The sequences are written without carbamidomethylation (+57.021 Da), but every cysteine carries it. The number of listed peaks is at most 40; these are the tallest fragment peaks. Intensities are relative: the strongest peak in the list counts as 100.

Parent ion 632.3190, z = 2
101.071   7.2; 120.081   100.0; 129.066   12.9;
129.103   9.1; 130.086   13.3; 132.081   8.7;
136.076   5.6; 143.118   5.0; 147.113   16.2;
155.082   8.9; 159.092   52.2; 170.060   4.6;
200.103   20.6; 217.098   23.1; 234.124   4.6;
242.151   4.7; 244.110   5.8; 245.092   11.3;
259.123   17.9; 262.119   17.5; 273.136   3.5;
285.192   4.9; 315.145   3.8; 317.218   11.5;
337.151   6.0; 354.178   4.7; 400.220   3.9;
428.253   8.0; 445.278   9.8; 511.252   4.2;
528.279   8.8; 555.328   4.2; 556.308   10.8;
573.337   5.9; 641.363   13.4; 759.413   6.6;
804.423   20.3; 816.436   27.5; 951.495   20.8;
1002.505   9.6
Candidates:
1) FNWGWQQGIK (prob. 0.99)
Elemental formula: C61H82N16O14
Theoretical neutral mass: 1262.6196 Da
Precursor mass error: +3.0 ppm
Cleavages seen: 7 of 9
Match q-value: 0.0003
Protein match: ABC transporter substrate-binding protein PnrA-like domain-containing protein (HMPREF9195_00118, A0AA87THL6)
Position in protein: 184-193
Observed mass: 1262.623 Da
Residues the ladder does not order: F1-N2, G8-I9
Assigned peaks:
101.071   7.2 imm. Q; 120.081   100.0 imm. F; 129.066   12.9 ?;
129.103   9.1 y1-H2O; 130.086   13.3 y1-NH3; 132.081   8.7 ?;
136.076   5.6 ?; 143.118   5.0 ?; 147.113   16.2 y1;
155.082   8.9 ?; 159.092   52.2 imm. W; 170.060   4.6 ?;
200.103   20.6 ?; 217.098   23.1 ?; 234.124   4.6 a2;
242.151   4.7 ?; 244.110   5.8 b2-H2O; 245.092   11.3 b2-NH3;
259.123   17.9 ?; 262.119   17.5 b2; 273.136   3.5 ?;
285.192   4.9 ?; 315.145   3.8 int WQ; 317.218   11.5 y3;
337.151   6.0 ?; 354.178   4.7 ?; 400.220   3.9 ?;
428.253   8.0 y4-NH3; 445.278   9.8 y4; 511.252   4.2 ?;
528.279   8.8 ?; 555.328   4.2 ?; 556.308   10.8 y5-NH3;
573.337   5.9 y5; 641.363   13.4 ?; 759.413   6.6 y6;
804.423   20.3 ?; 816.436   27.5 y7; 951.495   20.8 ?;
1002.505   9.6 y8

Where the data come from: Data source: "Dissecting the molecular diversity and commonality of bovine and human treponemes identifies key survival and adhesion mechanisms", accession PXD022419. Digestion: trypsin. The instrument used was Q Exactive.